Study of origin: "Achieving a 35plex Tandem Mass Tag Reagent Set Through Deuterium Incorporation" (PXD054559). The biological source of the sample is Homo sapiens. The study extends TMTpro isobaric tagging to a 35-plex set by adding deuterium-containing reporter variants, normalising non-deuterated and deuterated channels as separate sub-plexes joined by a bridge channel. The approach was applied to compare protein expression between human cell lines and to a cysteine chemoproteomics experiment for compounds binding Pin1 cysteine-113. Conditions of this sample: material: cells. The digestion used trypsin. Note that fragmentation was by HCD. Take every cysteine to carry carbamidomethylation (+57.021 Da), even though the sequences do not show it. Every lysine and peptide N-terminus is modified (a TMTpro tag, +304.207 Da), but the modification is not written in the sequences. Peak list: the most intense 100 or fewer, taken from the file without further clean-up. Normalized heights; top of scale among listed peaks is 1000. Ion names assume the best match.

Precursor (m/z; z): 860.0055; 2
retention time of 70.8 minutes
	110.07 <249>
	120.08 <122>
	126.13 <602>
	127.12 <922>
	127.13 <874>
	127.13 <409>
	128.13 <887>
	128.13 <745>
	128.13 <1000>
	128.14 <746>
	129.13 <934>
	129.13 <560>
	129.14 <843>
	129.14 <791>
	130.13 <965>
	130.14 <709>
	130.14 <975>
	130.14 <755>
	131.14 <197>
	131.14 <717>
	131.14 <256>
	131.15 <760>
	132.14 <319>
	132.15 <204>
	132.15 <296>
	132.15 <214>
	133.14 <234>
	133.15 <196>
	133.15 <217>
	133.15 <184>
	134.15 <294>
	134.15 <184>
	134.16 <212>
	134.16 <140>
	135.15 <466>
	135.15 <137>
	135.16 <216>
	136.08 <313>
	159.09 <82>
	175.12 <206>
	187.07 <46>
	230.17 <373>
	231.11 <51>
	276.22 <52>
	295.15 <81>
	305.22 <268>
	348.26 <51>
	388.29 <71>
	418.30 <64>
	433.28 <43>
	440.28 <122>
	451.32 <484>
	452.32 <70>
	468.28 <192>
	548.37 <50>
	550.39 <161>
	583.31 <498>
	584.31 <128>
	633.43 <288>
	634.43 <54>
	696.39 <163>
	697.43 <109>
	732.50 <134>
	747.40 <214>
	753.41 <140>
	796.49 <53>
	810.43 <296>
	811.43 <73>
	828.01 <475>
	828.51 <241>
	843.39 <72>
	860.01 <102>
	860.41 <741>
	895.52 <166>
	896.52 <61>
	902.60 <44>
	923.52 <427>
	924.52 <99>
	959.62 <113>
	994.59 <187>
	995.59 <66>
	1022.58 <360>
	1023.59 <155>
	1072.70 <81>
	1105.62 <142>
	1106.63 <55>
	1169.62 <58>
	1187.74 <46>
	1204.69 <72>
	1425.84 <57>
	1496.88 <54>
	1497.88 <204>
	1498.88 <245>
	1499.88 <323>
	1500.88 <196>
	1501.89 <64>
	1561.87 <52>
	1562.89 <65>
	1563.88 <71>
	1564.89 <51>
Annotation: 128.13 is reporter, 130.14 is reporter, 130.13 is reporter, 129.13 is reporter, 127.12 is reporter, 128.13 is reporter, 127.13 is reporter, 129.14 is reporter, 129.14 is reporter, 131.15 is reporter, 130.14 is reporter, 128.14 is reporter, 128.13 is reporter, 131.14 is reporter, 130.14 is reporter, 126.13 is reporter, 129.13 is reporter, 583.31 is b2, 451.32 is y1, 828.01 is prec-CH4SO++, 135.15 is reporter, 923.52 is b6, 127.13 is reporter, 1022.58 is b7, 132.14 is reporter, 136.08 is immonium Y, 132.15 is reporter, 810.43 is b5, 134.15 is reporter, 633.43 is y3-CH4SO, 305.22 is cleaved tag, 131.14 is reporter, 828.51 is prec-CH4SO++ 13C, 133.14 is reporter, 133.15 is reporter, 135.16 is reporter, 132.15 is reporter, 134.16 is reporter, 132.15 is reporter, 131.14 is reporter, 133.15 is reporter, 468.28 is b1, 994.59 is a7, 133.15 is reporter, 134.15 is reporter, 895.52 is a6, 696.39 is b3, 550.39 is y2, 1023.59 is b7 13C, 1105.62 is b8-CH4SO, 134.16 is reporter, 753.41 is b4, 135.15 is reporter, 732.50 is y4-CH4SO, 584.31 is b2 13C, 440.28 is a1, 959.62 is y7-CH4SO, 697.43 is y3, 860.01 is prec++, 924.52 is b6 13C, 1072.70 is y8-CH4SO, 811.43 is b5 13C, 1204.69 is b9-CH4SO, 452.32 is y1 13C, 995.59 is a7 13C, 896.52 is a6 13C, 1169.62 is b8, 1106.63 is b8-CH4SO 13C, 634.43 is y3-CH4SO 13C, 796.49 is y4, 1187.74 is y9-CH4SO, 902.60 is y6-CH4SO
Candidate: YDLGGLVM(ox)VK
Chance of being right: 0.99
PTMs: oxidation on M8; Monoisotopic mass: 1717.9934 Da; Precursor error: +1.8 ppm; Share of listed intensity explained: 86%; Backbone bonds with an ion: 9 of 9; Source protein: Nicotinate-nucleotide pyrophosphorylase [carboxylating] (QPRT, Q15274); Residues: 162-171; Organism: Homo sapiens; Measured neutral mass: 1717.996 Da